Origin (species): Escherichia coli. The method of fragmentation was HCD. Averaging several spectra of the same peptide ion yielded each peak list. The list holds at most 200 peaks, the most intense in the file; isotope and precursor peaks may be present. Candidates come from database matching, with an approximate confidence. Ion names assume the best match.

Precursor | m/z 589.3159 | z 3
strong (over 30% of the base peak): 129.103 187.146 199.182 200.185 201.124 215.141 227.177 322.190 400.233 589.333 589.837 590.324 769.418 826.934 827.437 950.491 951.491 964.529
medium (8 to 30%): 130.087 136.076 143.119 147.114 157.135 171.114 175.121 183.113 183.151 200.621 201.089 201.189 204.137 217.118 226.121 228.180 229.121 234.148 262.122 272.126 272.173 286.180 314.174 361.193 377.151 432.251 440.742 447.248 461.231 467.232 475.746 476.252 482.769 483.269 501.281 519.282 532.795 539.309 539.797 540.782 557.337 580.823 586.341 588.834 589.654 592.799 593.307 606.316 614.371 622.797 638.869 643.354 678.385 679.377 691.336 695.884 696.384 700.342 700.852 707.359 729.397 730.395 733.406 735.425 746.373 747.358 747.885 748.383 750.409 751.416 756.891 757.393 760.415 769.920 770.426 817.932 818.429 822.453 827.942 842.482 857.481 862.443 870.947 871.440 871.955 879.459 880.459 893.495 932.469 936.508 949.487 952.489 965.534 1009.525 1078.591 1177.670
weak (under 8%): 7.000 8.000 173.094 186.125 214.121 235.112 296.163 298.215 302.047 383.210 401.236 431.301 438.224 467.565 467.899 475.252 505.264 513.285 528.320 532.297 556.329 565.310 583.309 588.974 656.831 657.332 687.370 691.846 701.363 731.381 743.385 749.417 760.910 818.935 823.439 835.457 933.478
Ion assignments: 129.103 -> y(1)-H2O | 130.087 -> y(1)-NH3 | 147.114 -> y(1) | 201.124 -> a(2) | 217.118 -> y(2)-NH3 | 229.121 -> b(2) | 234.148 -> y(2) | 272.126 -> int SSP | 361.193 -> int FNV | 377.151 -> int DFN | 400.233 -> b(7)-NH3^2 | 432.251 -> y(4) | 467.232 -> y(9)-NH3^2 | 475.746 -> y(9)^2 | 476.252 -> y(9)^2 M+1 | 501.281 -> y(5)-H2O | 513.285 -> y(14)^3 | 519.282 -> y(5) | 539.797 -> y(10)^2 | 580.823 -> b(10)^2 | 583.309 -> prec-H2O^3 | 606.316 -> y(6) | 638.869 -> y(12)^2 | 687.370 -> y(13)-NH3^2 | 695.884 -> y(13)^2 | 696.384 -> y(13)^2 M+1 | 707.359 -> y(7) | 760.415 -> y(14)-H2O^2 | 760.910 -> y(14)-H2O^2 M+1 | 769.418 -> y(14)^2 | 769.920 -> y(14)^2 M+1 | 770.426 -> y(14)^2 M+2 | 817.932 -> y(15)-H2O^2 | 818.429 -> y(15)-H2O^2 M+1 | 818.935 -> y(15)-H2O^2 M+2 | 826.934 -> y(15)^2 | 827.437 -> y(15)^2 M+1 | 827.942 -> y(15)^2 M+2 | 835.457 -> y(8) | 932.469 -> y(9)-H2O | 933.478 -> y(9)-H2O M+1 | 950.491 -> y(9) | 951.491 -> y(9) M+1 | 952.489 -> y(9) M+2 | 1078.591 -> y(10) | 1177.670 -> y(11)
Match: LDFNVVKDKTSSPTSK, 99%
Mods: none; Molecular formula: C77H128N20O27; Monoisotopic mass: 1764.9258 Da; Bonds covered: 14 of 15